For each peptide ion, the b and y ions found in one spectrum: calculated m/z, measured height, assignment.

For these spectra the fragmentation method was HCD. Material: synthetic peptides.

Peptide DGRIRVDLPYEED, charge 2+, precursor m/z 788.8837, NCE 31
1) peak 134.045 500 (y1)
2) peak 263.087 300 (y2)
3) peak 329.157 500 (b3)
4) peak 349.209 400 (b6^2)
5) peak 392.130 300 (y3)
6) peak 406.722 3200 (b7^2)
7) peak 442.241 100 (b4)
8) peak 463.264 600 (b8^2)
9) peak 511.791 300 (b9^2)
10) peak 555.193 200 (y4)
11) peak 593.322 800 (b10^2)
12) peak 598.342 300 (b5)
13) peak 652.246 2500 (y5)
14) peak 657.844 2500 (b11^2)
15) peak 697.410 800 (b6)
16) peak 702.859 200 (y11^2)
17) peak 722.365 2900 (b12^2)
18) peak 731.370 9999 (y12^2)
19) peak 765.330 3501 (y6)
20) peak 812.437 3300 (b7)
21) peak 925.521 600 (b8)
22) peak 1248.611 300 (y10)

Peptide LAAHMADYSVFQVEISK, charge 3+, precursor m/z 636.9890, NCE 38
1) peak 147.113 4226 (y1)
2) peak 185.128 1443 (b2)
3) peak 234.145 9999 (y2)
4) peak 347.229 5463 (y3)
5) peak 355.668 825 (b7^2)
6) peak 393.224 6083 (b4)
7) peak 476.271 6186 (y4)
8) peak 524.265 5463 (b5)
9) peak 575.340 9071 (y5)
10) peak 595.302 4021 (b6)
11) peak 703.398 4226 (y6)
12) peak 710.329 8969 (b7)
13) peak 850.467 7734 (y7)
14) peak 873.392 4226 (b8)
15) peak 949.535 928 (y8)
16) peak 960.424 3608 (b9)
17) peak 1059.493 515 (b10)

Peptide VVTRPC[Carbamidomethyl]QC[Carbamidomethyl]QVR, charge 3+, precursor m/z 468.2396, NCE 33
1) peak 175.119 600 (y1)
2) peak 199.144 400 (b2)
3) peak 474.213 600 (y7^2)
4) peak 552.263 300 (y8^2)
5) peak 562.277 300 (y4)
6) peak 602.787 9999 (y9^2)
7) peak 652.322 4499 (y10^2)
8) peak 690.335 100 (y5)
9) peak 947.419 900 (y7)

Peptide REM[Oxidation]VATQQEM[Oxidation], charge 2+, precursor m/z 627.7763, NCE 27
1) peak 166.053 9999 (y1)
2) peak 295.096 3899 (y2)
3) peak 352.673 500 (b6^2)
4) peak 416.703 600 (b7^2)
5) peak 423.154 2300 (y3)
6) peak 433.186 600 (b3)
7) peak 480.732 1300 (b8^2)
8) peak 532.255 2900 (b4)
9) peak 545.253 1500 (b9^2)
10) peak 551.213 1200 (y4)
11) peak 603.292 6098 (b5)
12) peak 652.261 1600 (y5)
13) peak 704.340 5898 (b6)
14) peak 723.298 800 (y6)
15) peak 822.366 500 (y7)
16) peak 832.398 9301 (b7)
17) peak 960.457 9799 (b8)
18) peak 1089.499 7997 (b9)

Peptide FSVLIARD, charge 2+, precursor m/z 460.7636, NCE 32
1) peak 235.108 2900 (b2)
2) peak 290.146 300 (y2)
3) peak 334.176 600 (b3)
4) peak 361.183 2800 (y3)
5) peak 474.267 7201 (y4)
6) peak 587.351 9999 (y5)
7) peak 686.420 5698 (y6)
8) peak 773.452 5898 (y7)

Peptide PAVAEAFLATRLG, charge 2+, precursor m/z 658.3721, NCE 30
1) peak 169.097 9999 (b2)
2) peak 268.166 5400 (b3)
3) peak 339.203 2300 (b4)
4) peak 345.224 600 (y3)
5) peak 446.272 1000 (y4)
6) peak 468.245 1899 (b5)
7) peak 517.309 3000 (y5)
8) peak 539.282 1400 (b6)
9) peak 564.314 1800 (b11^2)
10) peak 620.856 300 (b12^2)
11) peak 630.393 2600 (y6)
12) peak 686.351 600 (b7)
13) peak 777.462 4399 (y7)
14) peak 799.435 400 (b8)
15) peak 848.499 5097 (y8)
16) peak 977.541 5000 (y9)
17) peak 1048.579 7099 (y10)
18) peak 1147.647 4199 (y11)
19) peak 1218.684 1700 (y12)

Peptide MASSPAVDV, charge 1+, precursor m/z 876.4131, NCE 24
1) peak 332.182 200 (y3)
2) peak 377.149 400 (b4)
3) peak 474.202 200 (b5)
4) peak 500.271 9999 (y5)
5) peak 545.239 1600 (b6)
6) peak 587.304 1500 (y6)
7) peak 644.307 4799 (b7)
8) peak 674.336 800 (y7)
9) peak 745.373 100 (y8)
10) peak 759.334 2400 (b8)

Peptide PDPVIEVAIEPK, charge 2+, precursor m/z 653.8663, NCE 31
1) peak 147.113 1500 (y1)
2) peak 213.087 6098 (b2)
3) peak 244.166 5297 (y2)
4) peak 310.140 1200 (b3)
5) peak 373.208 1000 (y3)
6) peak 409.208 1999 (b4)
7) peak 486.292 800 (y4)
8) peak 522.292 700 (b5)
9) peak 547.826 9999 (y10^2)
10) peak 557.329 2199 (y5)
11) peak 605.340 500 (y11^2)
12) peak 651.335 600 (b6)
13) peak 656.398 1899 (y6)
14) peak 750.403 500 (b7)
15) peak 785.440 4199 (y7)
16) peak 821.440 700 (b8)
17) peak 898.524 7099 (y8)
18) peak 934.524 200 (b9)
19) peak 997.593 1500 (y9)
20) peak 1094.646 4399 (y10)
21) peak 1160.620 100 (b11)
22) peak 1209.672 700 (y11)

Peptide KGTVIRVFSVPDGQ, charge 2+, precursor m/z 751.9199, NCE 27
1) peak 147.076 4599 (y1)
2) peak 204.098 800 (y2)
3) peak 287.171 100 (b3)
4) peak 319.125 200 (y3)
5) peak 416.178 9999 (y4)
6) peak 499.324 100 (b5)
7) peak 515.246 500 (y5)
8) peak 544.335 1100 (b10^2)
9) peak 592.861 500 (b11^2)
10) peak 650.375 2500 (b12^2)
11) peak 678.885 1100 (b13^2)
12) peak 687.872 200 (y13^2)
13) peak 754.493 200 (b7)
14) peak 901.562 600 (b8)
15) peak 988.594 500 (b9)
16) peak 1004.516 300 (y9)
17) peak 1087.662 6601 (b10)
18) peak 1117.600 300 (y10)
19) peak 1299.742 300 (b12)
20) peak 1374.738 500 (y13)

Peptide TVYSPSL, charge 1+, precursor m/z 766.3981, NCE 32
1) peak 201.123 3100 (b2)
2) peak 219.134 1500 (y2)
3) peak 316.187 9999 (y3)
4) peak 364.187 1200 (b3)
5) peak 403.219 1899 (y4)
6) peak 451.219 500 (b4)
7) peak 548.271 500 (b5)
8) peak 566.282 200 (y5)

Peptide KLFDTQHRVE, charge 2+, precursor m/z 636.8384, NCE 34
1) peak 148.060 1224 (y1)
2) peak 242.186 2653 (b2)
3) peak 247.129 408 (y2)
4) peak 385.201 1020 (y6^2)
5) peak 389.255 1224 (b3)
6) peak 403.230 2653 (y3)
7) peak 442.715 1224 (y7^2)
8) peak 504.282 1633 (b4)
9) peak 513.778 1837 (b8^2)
10) peak 516.249 5102 (y8^2)
11) peak 540.289 3674 (y4)
12) peak 563.312 612 (b9^2)
13) peak 572.791 2244 (y9^2)
14) peak 605.329 408 (b5)
15) peak 668.347 2040 (y5)
16) peak 733.388 204 (b6)
17) peak 769.395 7553 (y6)
18) peak 870.447 204 (b7)
19) peak 884.422 5102 (y7)
20) peak 1031.490 9999 (y8)
21) peak 1144.575 4489 (y9)